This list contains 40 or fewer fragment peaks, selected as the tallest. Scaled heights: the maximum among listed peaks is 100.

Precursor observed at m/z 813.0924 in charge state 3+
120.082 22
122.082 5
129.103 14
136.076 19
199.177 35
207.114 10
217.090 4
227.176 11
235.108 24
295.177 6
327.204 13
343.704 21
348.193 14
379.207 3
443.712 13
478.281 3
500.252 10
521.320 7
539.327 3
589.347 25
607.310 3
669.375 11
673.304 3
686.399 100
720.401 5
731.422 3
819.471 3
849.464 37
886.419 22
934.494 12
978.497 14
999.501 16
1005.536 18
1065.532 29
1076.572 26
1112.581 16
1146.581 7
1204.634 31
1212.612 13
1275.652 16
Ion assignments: y3 +GRF at 379.207, y5 +PL at 589.347, y5^2 at 295.177, y6 +P at 686.399, y6^2 at 343.704, y7 +Y at 849.464, y8 +E at 978.497, y9 +S at 1065.532, y10 +F at 1212.612, b2 +LI at 227.176, b10 at 1112.581, y6-NH3 at 669.375, a2 at 199.177, FS-CO internal at 207.114, FS internal at 235.108, PTK internal at 327.204, IFS internal at 348.193, PPLGR internal at 521.320, PMCVEI internal at 673.304, F immonium at 120.082, Y immonium at 136.076
Proposed peptide: LIPTKPMCVEIFSEYPPLGRF
P(correct): 0.90
Precursor mass error: -1.3 ppm; Share of listed intensity explained: 67%; Measured neutral mass: 2436.255 Da

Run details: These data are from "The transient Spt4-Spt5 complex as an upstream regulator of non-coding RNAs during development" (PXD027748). The sample was taken from Paramecium tetraurelia. The sample: material: whole-cell extract; time: beginning of sexual cycle (meiosis); medium: WGP medium, then starved; extract: anti-FLAG immunoprecipitate. The enzyme used for digestion was trypsin. What were the spectra measured on? Q Exactive.